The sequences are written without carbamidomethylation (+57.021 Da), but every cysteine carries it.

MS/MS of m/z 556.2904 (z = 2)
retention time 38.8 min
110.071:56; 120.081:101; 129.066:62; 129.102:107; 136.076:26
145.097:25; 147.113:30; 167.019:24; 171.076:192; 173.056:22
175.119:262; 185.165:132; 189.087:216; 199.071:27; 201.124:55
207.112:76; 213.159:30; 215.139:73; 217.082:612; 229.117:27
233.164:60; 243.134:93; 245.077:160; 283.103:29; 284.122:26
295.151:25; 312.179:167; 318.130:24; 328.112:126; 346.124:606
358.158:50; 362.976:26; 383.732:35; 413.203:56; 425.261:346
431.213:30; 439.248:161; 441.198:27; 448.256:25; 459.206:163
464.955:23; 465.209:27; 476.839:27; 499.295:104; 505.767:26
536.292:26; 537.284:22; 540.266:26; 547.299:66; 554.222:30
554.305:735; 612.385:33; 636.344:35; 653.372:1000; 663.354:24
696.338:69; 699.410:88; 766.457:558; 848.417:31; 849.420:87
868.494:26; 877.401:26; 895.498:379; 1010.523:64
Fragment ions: 175.119 -> y1, 312.179 -> y2, 425.261 -> y3, 554.305 -> y4, 653.372 -> y5, 766.457 -> y6, 383.732 -> y6^2+, 895.498 -> y7, 448.256 -> y7^2+, 1010.523 -> y8, 505.767 -> y8^2+, 217.082 -> b2, 346.124 -> b3, 459.206 -> b4, 295.151 -> y2-NH3, 536.292 -> y4-H2O, 636.344 -> y5-NH3, 439.248 -> y7-H2O^2+, 199.071 -> b2-H2O, 328.112 -> b3-H2O, 441.198 -> b4-H2O, 540.266 -> b5-H2O, 189.087 -> a2, 318.130 -> a3, 431.213 -> a4, 185.165 -> int(LV-CO), 201.124 -> int(VE-CO), 213.159 -> int(LV), 215.139 -> int(EL-CO), 229.117 -> int(VE), 243.134 -> int(EL), 245.077 -> int(DE), 358.158 -> int(DEL), 110.071 -> immonium H
Shortlist: {"TDELVELHR": "99%"}
Explained intensity: 80%; Backbone bonds with an ion: 8 of 8; From protein: Protein ENL (MLLT1, Q03111); Protein positions: 496-504; Organism: Homo sapiens; Order not shown by the fragments: none

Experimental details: This sample is of Homo sapiens origin. MS2 fragmentation method: HCD.